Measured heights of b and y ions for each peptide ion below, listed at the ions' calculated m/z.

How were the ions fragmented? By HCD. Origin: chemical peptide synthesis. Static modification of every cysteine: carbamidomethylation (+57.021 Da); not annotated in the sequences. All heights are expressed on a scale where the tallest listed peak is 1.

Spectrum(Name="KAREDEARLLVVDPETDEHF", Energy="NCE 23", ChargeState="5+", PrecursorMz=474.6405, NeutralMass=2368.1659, Mz=[166.086,274.111,300.659,303.145,324.635,365.180,394.891,427.914,432.188,437.682,460.937,499.279,531.630,547.215,574.644,591.833,641.367,648.262,690.902,748.415,777.305,796.941,861.463], ab=[0.031,0.003,0.010,0.039,0.075,0.004,0.014,0.084,0.053,0.051,0.071,1.000,0.107,0.121,0.012,0.035,0.156,0.344,0.080,0.355,0.014,0.019,0.005], label=["y(1)+","y(4)++","b(5)++","y(2)+","y(5)++","b(6)++","b(10)+++","b(11)+++","y(3)+","y(7)++","b(12)+++","b(13)+++","b(14)+++","y(4)+","b(15)+++","b(10)++","b(11)++","y(5)+","b(12)++","b(13)++","y(6)+","b(14)++","b(15)++"])

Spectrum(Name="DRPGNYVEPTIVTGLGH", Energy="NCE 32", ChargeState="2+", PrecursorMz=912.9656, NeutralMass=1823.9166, Mz=[156.077,213.098,272.135,326.182,383.204,484.251,514.743,540.253,565.267,583.320,621.809,671.344,696.404,703.316,721.867,750.378,777.402,797.452,802.384,835.431,855.452,894.504,931.427,1023.547,1122.615,1129.527,1242.611,1341.680,1442.727,1499.749,1612.833], ab=[1.000,0.849,0.071,0.130,0.277,0.405,0.019,0.009,0.035,0.148,0.063,0.040,0.026,0.022,0.032,0.031,0.012,0.038,0.083,0.016,0.091,0.130,0.324,0.027,0.012,0.101,0.113,0.100,0.047,0.034,0.018], label=["y(1)+","y(2)+","b(2)+","y(3)+","y(4)+","y(5)+","b(9)++","b(5)+","b(10)++","y(6)+","b(11)++","b(12)++","y(7)+","b(6)+","b(13)++","b(14)++","y(15)++","y(8)+","b(7)+","b(16)++","y(16)++","y(9)+","b(8)+","y(10)+","y(11)+","b(10)+","b(11)+","b(12)+","b(13)+","b(14)+","b(15)+"])

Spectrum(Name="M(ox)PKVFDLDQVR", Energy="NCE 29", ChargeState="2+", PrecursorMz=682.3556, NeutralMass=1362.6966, Mz=[175.119,245.095,373.190,373.196,402.246,472.259,517.273,560.311,608.838,630.357,734.354,745.384,892.452,962.465,991.521,1119.616,1216.668], ab=[0.136,0.042,0.128,0.128,0.259,0.207,0.035,0.730,0.123,0.345,0.083,0.237,1.000,0.102,0.932,0.239,0.043], label=["y(1)+","b(2)+","b(3)+","y(6)++","y(3)+","b(4)+","y(4)+","y(9)++","y(10)++","y(5)+","b(6)+","y(6)+","y(7)+","b(8)+","y(8)+","y(9)+","y(10)+"])

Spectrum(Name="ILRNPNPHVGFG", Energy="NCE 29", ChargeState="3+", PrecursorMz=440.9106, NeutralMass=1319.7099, Mz=[223.108,227.175,249.163,280.129,297.690,307.158,354.711,379.198,383.277,403.238,412.706,471.767,497.319,516.257,521.301,547.778,549.812,604.320,613.309,623.346,708.415,727.352,824.405], ab=[0.265,0.086,0.033,0.053,0.082,0.028,0.197,0.107,0.149,0.052,0.210,0.391,1.000,0.117,0.135,0.287,0.624,0.650,0.857,0.080,0.286,0.032,0.023], label=["y(2)+","b(2)+","b(4)++","y(3)+","b(5)++","y(6)++","b(6)++","y(4)+","b(3)+","b(7)++","y(8)++","b(8)++","b(4)+","y(5)+","b(9)++","y(10)++","b(10)++","y(11)++","y(6)+","b(11)++","b(6)+","y(7)+","y(8)+"])

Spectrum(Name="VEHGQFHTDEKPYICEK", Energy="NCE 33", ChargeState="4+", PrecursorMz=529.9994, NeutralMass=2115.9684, Mz=[147.113,212.103,229.118,276.155,366.177,405.197,418.196,436.186,468.720,469.221,473.891,526.233,533.766,549.270,584.607,590.755,591.279,630.293,641.803,654.802,673.307,698.326,710.332,712.333,809.386,876.406], ab=[0.323,0.045,0.254,0.079,0.140,0.596,0.092,0.313,0.257,0.186,0.049,0.244,0.100,0.350,0.177,0.080,0.109,1.000,0.289,0.101,0.113,0.109,0.099,0.264,0.758,0.153], label=["y(1)+","b(4)++","b(2)+","y(2)+","b(3)+","y(6)++","b(7)++","y(3)+","b(8)++","b(12)+++","y(11)+++","b(9)++","y(8)++","y(4)+","y(14)+++","b(10)++","y(9)++","y(15)+++","y(10)++","b(11)++","y(16)+++","b(6)+","y(11)++","y(5)+","y(6)+","y(14)++"])

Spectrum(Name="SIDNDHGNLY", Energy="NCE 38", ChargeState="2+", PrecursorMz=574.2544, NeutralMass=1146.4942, Mz=[182.081,201.123,295.165,316.150,545.220,603.289,682.279,718.315,739.301,832.358,853.344,947.385,966.428], ab=[1.000,0.517,0.178,0.092,0.064,0.208,0.222,0.054,0.431,0.081,0.729,0.365,0.082], label=["y(1)+","b(2)+","y(2)+","b(3)+","b(5)+","y(5)+","b(6)+","y(6)+","b(7)+","y(7)+","b(8)+","y(8)+","b(9)+"])

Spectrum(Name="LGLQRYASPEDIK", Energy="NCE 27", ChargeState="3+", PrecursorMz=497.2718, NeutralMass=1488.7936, Mz=[147.113,171.113,260.197,301.163,401.732,601.319,603.809,615.809,660.351,688.351,688.862,802.457,889.489,1230.611], ab=[0.167,0.105,0.277,0.097,0.032,0.184,0.225,0.077,0.322,0.138,1.000,0.042,0.065,0.031], label=["y(1)+","b(2)+","y(2)+","y(5)++","b(7)++","y(5)+","y(10)++","b(11)++","y(11)++","y(6)+","y(12)++","b(7)+","b(8)+","b(11)+"])

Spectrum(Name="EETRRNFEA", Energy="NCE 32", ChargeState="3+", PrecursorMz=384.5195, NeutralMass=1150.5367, Mz=[393.696,447.233,467.230,511.754,531.752], ab=[0.631,0.875,1.000,0.780,0.391], label=["b(6)++","y(7)++","b(7)++","y(8)++","b(8)++"])

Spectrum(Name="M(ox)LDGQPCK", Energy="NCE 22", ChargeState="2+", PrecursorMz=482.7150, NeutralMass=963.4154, Mz=[147.113,261.127,307.143,376.154,404.196,561.234,589.276,704.303,817.387,818.317], ab=[0.200,0.384,0.097,0.216,0.791,0.229,0.464,1.000,0.177,0.114], label=["y(1)+","b(2)+","y(2)+","b(3)+","y(3)+","b(5)+","y(5)+","y(6)+","y(7)+","b(7)+"])

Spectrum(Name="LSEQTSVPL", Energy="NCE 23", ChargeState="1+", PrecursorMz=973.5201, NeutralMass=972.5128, Mz=[229.155,458.225,559.272,646.304,745.373], ab=[0.027,0.045,0.087,0.091,1.000], label=["y(2)+","b(4)+","b(5)+","b(6)+","b(7)+"])